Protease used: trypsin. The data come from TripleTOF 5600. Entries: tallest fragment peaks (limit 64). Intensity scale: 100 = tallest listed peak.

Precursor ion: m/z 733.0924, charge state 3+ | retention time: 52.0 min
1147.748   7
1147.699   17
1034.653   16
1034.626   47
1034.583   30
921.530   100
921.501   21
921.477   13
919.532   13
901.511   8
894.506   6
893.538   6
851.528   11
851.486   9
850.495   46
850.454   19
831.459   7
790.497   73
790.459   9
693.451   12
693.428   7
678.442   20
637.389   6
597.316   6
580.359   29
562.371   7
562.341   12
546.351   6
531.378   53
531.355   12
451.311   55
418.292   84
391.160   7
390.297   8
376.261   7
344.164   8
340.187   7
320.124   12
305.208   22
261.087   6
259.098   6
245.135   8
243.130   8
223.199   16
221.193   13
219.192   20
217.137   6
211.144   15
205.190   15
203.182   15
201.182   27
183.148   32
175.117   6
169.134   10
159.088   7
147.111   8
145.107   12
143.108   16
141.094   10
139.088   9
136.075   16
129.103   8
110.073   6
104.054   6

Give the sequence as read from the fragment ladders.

Taking the precursor at m/z 733.0924 with its charge of 3+, we get a neutral mass of 2196.255 Da.

y series, read from the C-terminus, starting from water plus a proton (19.018):
y1 451.311: +432.293 = K(+304.21)
y2 580.359: +129.048 = E
y3 693.451: +113.092 = L/I
y4 790.497: +97.046 = P
y5 919.532: +129.035 = E
MH+ minus the last y ion: 1277.73 = residues not identified by this step

Start at 1.007 (a proton) and follow the b series from the N-terminus:
b1 418.292: +417.285 = L/I with the terminal +304.21
b2 531.378: +113.086 = L/I
b3 678.442: +147.064 = F
b5 850.495: +172.053 = a gap, perhaps D + G
b6 921.530: +71.035 = A
b7 1034.626: +113.096 = L/I
b8 1147.699: +113.073 = L/I

Joining the ladders at b 1147.699 and y 919.532: 131.04 = M

These singly charged ions give only part of the sequence: [+304.2054]-LLF[172.053]ALLMEPLEK[+304.2054]. L = Leu or Ile.

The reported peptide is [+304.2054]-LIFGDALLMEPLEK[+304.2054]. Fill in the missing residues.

GD accounts for the 172.053 gap (calc. 172.048).
Total: 2196.269 Da calculated, 2196.255 Da from the precursor.

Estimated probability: 0.99
Fragment matches:
451.31 y1
580.36 y2
693.45 y3
790.50 y4
919.53 y5
418.29 b1
531.38 b2
678.44 b3
850.50 b5
921.53 b6
1034.63 b7
1147.70 b8
562.34 y2-H2O
390.30 a1
893.54 a6
183.15 internal-PL-CO
211.14 internal-PL
261.09 internal-ME
320.12 internal-FGD
340.19 internal-EPL
391.16 internal-FGDA
104.05 M immonium